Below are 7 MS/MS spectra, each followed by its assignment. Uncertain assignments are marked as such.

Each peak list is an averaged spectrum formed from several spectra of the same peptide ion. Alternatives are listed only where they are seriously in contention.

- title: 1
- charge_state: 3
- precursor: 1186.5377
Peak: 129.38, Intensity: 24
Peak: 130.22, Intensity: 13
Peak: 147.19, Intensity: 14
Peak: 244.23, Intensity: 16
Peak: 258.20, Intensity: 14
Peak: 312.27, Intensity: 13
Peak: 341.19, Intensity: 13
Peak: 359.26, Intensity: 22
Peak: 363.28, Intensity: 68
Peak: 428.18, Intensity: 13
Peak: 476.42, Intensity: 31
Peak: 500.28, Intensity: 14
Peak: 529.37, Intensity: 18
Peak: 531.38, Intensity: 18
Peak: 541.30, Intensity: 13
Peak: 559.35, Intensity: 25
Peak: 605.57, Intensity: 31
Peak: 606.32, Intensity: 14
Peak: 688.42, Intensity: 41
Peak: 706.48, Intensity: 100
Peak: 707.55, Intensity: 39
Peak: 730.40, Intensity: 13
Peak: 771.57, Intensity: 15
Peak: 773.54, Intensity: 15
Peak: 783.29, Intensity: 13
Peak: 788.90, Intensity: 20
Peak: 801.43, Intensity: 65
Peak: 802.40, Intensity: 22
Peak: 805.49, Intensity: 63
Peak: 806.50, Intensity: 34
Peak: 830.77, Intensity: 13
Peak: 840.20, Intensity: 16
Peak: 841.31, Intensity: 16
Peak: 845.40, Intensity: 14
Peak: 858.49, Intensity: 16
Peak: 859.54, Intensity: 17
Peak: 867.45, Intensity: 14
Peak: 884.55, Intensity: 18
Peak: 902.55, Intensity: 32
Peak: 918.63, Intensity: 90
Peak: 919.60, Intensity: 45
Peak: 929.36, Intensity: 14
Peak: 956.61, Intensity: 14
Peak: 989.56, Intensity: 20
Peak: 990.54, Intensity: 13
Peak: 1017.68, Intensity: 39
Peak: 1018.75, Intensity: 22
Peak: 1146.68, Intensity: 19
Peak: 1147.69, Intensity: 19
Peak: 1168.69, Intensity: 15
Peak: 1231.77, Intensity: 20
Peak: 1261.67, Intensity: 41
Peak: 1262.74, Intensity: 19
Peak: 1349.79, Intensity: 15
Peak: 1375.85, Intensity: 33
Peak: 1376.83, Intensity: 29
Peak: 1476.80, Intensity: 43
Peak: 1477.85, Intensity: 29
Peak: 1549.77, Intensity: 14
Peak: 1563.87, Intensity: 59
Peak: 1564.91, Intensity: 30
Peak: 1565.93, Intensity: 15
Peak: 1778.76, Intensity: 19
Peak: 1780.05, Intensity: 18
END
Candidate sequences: {"ADDKEEITSGSTDAQ(+0.98)ETSQSTNDEVLVTEISEK": 0.75, "ADDKEEITSGSTDAQETSQ(+0.98)STNDEVLVTEISEK": 0.15, "ADDKEEITSGSTDAQETSQSTN(+0.98)DEVLVTEISEK": 0.05}
The fragments leave the site open.
Interpreted peaks for the first candidate:
147.19 → y1
258.20 → y2-H2O
363.28 → y3
476.42 → y4
531.38 → a5
541.30 → b5-H2O
559.35 → b5
605.57 → y5
688.42 → b6
706.48 → y6
707.55 → y6 13C
801.43 → b7
802.40 → b7 13C
805.49 → y7
806.50 → y7 13C
840.20 → b16 2+
884.55 → b8-H2O
902.55 → b8
918.63 → y8
919.60 → y8 13C
989.56 → b9
990.54 → b9 13C
1017.68 → y9
1018.75 → y9 13C
1146.68 → y10
1261.67 → y11
1262.74 → y11 13C
1349.79 → b13
1375.85 → y12
1376.83 → y12 13C
1476.80 → y13
1477.85 → y13 13C
1549.77 → b15
1563.87 → y14

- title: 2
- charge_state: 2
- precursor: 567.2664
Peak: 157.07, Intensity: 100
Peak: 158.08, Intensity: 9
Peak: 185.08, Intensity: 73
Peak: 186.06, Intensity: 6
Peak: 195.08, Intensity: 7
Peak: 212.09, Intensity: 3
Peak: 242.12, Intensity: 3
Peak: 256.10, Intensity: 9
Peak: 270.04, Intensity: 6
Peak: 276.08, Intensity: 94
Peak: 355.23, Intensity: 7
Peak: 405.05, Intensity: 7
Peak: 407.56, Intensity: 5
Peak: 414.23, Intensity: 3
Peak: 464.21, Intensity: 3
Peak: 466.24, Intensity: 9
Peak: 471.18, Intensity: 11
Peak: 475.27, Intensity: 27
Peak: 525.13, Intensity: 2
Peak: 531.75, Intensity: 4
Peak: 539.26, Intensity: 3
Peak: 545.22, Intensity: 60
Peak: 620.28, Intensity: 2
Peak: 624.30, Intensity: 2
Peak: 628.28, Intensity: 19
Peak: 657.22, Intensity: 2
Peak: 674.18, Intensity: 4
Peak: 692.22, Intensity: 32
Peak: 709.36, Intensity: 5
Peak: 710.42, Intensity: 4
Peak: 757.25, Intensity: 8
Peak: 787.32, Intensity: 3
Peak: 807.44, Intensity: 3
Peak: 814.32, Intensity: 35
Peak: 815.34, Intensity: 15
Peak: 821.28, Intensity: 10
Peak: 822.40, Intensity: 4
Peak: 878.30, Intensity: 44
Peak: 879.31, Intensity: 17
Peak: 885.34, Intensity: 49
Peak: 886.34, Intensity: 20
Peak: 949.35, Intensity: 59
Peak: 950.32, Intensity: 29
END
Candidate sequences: {"ALAGEM(+15.99)GPDTR": 0.99}
Interpreted peaks:
157.07 → a2 or y1-H2O
185.08 → b2
256.10 → b3
276.08 → y2
414.23 → a5
466.24 → y9-H2O 2+
471.18 → y4-NH3
475.27 → y9 2+
531.75 → y10 2+
545.22 → y5
628.28 → b7-H2O
674.18 → y6-H2O
692.22 → y6
821.28 → y7
822.40 → y7 13C
878.30 → y8
879.31 → y8 13C
949.35 → y9
950.32 → y9 13C

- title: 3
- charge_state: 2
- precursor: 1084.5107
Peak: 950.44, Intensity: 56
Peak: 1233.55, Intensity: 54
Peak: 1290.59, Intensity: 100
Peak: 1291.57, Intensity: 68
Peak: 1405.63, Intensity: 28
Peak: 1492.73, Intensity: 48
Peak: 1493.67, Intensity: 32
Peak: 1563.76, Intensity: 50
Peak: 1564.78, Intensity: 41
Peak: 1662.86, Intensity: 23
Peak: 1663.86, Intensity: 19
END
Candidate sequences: {"DGYAVVASDGPGEYPVVTESR": 0.90}
Interpreted peaks:
950.44 → y8
1233.55 → y11
1290.59 → y12
1291.57 → y12 13C
1405.63 → y13
1492.73 → y14
1493.67 → y14 13C
1563.76 → y15
1564.78 → y15 13C
1662.86 → y16
1663.86 → y16 13C

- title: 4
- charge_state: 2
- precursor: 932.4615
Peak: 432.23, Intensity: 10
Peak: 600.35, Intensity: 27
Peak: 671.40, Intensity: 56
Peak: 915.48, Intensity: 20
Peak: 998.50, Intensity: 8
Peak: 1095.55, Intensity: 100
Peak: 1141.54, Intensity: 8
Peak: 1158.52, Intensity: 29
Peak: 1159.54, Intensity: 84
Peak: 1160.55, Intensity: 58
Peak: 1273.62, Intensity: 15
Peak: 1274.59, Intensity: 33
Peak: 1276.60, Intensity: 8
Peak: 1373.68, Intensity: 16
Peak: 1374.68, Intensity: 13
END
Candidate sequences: {"AIELYDPM(+15.99)EN(+0.98)AGAALIR": 0.90}
Interpreted peaks:
600.35 → y6
671.40 → y7
915.48 → y9
1141.54 → y11-H2O
1159.54 → y11
1160.55 → y11 13C
1274.59 → y12

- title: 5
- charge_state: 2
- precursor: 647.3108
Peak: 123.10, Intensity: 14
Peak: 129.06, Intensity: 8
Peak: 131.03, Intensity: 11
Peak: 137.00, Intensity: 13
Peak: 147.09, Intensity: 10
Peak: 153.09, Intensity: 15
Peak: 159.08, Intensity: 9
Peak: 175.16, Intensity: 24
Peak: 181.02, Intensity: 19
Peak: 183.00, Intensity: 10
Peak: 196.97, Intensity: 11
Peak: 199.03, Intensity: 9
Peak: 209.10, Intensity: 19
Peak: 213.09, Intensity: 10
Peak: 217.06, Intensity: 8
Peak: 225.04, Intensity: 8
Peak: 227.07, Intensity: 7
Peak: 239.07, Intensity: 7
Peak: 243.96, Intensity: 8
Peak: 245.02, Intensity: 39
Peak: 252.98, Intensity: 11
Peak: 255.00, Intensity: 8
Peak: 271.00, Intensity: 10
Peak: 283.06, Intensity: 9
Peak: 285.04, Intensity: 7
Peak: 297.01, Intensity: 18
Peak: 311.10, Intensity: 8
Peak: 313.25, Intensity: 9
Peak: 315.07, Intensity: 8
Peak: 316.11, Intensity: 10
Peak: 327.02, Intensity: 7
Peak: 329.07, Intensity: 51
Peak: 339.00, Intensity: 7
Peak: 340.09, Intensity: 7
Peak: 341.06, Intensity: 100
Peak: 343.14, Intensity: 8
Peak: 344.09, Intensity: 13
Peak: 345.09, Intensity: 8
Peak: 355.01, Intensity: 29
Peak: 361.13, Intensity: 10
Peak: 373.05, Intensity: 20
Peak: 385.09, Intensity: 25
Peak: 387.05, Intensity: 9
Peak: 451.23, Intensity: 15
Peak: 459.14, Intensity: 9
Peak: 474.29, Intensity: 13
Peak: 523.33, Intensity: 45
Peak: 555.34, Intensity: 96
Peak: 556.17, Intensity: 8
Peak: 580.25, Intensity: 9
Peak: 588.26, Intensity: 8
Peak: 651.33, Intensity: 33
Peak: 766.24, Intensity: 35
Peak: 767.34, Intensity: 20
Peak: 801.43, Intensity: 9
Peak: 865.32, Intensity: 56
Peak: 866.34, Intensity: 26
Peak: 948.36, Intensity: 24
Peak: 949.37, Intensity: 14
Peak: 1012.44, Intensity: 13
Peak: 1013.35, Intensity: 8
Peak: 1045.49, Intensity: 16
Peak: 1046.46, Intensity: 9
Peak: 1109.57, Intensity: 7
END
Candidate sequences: {"(+42.01)-AAPM(+15.99)VDAEYLR": 0.99}
Interpreted peaks:
175.16 → y1
451.23 → y3
555.34 → y9 2+
580.25 → y4
651.33 → y5
766.24 → y6
767.34 → y6 13C
865.32 → y7
866.34 → y7 13C
1012.44 → y8
1013.35 → y8 13C
1109.57 → y9

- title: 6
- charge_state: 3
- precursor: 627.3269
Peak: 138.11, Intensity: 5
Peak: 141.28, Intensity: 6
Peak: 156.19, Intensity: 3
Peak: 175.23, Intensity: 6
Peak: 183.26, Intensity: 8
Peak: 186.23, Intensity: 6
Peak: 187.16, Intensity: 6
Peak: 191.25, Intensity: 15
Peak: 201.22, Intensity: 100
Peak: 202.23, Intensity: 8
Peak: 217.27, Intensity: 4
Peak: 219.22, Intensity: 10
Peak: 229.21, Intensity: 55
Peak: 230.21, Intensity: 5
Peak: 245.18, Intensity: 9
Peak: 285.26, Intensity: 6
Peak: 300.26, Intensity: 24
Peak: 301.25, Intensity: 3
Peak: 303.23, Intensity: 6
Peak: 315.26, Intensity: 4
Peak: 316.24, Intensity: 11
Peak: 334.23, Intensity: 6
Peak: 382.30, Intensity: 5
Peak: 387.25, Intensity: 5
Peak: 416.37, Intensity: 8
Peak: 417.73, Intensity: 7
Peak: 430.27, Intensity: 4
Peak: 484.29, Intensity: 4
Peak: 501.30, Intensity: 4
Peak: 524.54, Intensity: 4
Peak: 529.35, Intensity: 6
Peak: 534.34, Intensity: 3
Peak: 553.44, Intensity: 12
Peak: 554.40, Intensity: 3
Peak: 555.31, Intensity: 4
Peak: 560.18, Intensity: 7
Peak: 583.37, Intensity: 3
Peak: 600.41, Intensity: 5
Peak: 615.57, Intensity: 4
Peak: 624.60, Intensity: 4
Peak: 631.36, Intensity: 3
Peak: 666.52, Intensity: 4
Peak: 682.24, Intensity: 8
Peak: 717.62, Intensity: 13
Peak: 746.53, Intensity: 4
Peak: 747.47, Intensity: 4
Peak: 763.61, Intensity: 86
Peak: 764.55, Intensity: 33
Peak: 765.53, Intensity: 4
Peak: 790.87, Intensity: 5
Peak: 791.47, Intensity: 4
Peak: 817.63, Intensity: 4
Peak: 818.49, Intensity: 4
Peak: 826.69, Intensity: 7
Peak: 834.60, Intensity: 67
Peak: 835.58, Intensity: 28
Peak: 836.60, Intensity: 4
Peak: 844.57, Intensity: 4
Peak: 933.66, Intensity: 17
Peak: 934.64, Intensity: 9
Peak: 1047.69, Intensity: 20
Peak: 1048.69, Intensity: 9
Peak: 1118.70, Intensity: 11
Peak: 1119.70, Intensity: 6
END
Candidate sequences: {"DLAFADEANVAPLHLQR": 0.99}
Interpreted peaks:
175.23 → y1
201.22 → a2
229.21 → b2
285.26 → y2-H2O
300.26 → b3
303.23 → y2
416.37 → y3
524.54 → y9 2+
553.44 → y4
554.40 → y4 13C
624.60 → y11 2+
666.52 → y5
682.24 → y12 2+
717.62 → y13 2+
746.53 → y6-NH3
763.61 → y6
764.55 → y6 13C
826.69 → y15 2+
834.60 → y7
835.58 → y7 13C
844.57 → b16-H2O 2+
933.66 → y8
934.64 → y8 13C
1047.69 → y9
1048.69 → y9 13C
1118.70 → y10
1119.70 → y10 13C

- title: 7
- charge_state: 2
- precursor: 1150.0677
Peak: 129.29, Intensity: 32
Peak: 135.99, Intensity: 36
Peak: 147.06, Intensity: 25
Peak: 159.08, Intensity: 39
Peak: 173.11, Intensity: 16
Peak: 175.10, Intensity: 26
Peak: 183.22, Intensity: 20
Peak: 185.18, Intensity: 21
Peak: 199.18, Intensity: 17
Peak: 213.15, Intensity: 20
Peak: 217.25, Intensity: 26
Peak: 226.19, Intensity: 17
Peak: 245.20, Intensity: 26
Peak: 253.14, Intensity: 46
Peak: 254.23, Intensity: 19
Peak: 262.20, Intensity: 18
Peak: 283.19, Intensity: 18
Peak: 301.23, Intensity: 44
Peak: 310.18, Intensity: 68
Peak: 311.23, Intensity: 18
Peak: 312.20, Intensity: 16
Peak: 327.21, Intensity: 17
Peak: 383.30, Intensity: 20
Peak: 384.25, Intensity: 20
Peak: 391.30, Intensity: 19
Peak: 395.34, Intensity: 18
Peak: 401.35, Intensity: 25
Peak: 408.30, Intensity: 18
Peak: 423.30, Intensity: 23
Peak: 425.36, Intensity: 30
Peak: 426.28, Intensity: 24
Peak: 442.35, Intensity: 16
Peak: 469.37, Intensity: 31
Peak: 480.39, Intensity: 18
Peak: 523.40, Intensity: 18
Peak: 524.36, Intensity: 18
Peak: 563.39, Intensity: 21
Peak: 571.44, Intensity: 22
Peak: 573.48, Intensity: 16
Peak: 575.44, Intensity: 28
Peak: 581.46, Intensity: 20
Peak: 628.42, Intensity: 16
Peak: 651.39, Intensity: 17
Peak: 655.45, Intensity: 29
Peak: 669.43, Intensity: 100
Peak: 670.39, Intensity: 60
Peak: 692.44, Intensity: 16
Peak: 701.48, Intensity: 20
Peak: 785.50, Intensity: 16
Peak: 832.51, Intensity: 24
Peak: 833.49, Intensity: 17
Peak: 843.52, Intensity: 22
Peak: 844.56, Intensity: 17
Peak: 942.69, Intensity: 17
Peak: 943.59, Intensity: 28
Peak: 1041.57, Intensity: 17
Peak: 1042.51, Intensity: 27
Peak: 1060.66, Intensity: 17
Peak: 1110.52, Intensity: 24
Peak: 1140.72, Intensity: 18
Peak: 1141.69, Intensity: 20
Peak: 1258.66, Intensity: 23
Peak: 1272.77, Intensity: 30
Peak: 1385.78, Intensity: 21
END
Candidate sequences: {"DHGIGTFDVVVVN(+0.98)LYPFYDK": 0.99}
Interpreted peaks:
129.29 → y1-H2O
135.99 → immonium Y
147.06 → y1
245.20 → y2-NH3
253.14 → b2
262.20 → y2
310.18 → b3
395.34 → a4
423.30 → b4
425.36 → y3
480.39 → b5
563.39 → b6-H2O
581.46 → b6
651.39 → y5-H2O
669.43 → y5
832.51 → y6
843.52 → b8
1041.57 → b10
1060.66 → y8
1140.72 → b11
1258.66 → y10

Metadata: Source species: Zea mays. Fragmentation type: HCD. Low-resolution MS/MS; allow 0.5 m/z on fragment masses.